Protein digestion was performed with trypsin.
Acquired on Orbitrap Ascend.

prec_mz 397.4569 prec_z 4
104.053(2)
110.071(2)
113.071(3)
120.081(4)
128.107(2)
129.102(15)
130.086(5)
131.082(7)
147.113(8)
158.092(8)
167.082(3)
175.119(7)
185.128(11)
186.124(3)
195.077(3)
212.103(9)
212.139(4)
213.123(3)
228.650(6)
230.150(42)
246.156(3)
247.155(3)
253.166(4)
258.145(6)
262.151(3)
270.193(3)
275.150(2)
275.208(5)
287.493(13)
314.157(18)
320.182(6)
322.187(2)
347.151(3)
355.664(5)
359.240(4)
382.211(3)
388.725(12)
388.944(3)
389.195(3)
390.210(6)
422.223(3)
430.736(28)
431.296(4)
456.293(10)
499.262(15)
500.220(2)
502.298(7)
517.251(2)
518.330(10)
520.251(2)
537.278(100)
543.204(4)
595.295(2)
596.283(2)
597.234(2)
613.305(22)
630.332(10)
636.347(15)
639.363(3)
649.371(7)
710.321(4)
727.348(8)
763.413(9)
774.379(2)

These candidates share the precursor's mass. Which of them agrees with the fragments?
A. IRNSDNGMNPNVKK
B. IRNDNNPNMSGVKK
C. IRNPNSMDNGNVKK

B
Totals of matched b and y ions: 3 for A, 13 for B and 3 for C.

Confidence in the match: very strong, 99%
Peaks accounted for:
* 104.053 = imm(M)
* 129.102 = y1-H2O
* 130.086 = y1-NH3
* 147.113 = y1
* 253.166 = b2-NH3
* 270.193 = b2
* 275.208 = y2
* 287.493 = y8+++
* 355.664 = b6-NH3++
* 382.211 = y7++
* 422.223 = y8-NH3++
* 430.736 = y8++
* 431.296 = y4
* 499.262 = b4
* 500.220 = internal-RNDN
* 518.330 = y5
* 595.295 = b5-H2O
* 596.283 = b5-NH3
* 613.305 = b5
* 649.371 = y6
* 710.321 = b6-NH3
* 727.348 = b6
* 763.413 = y7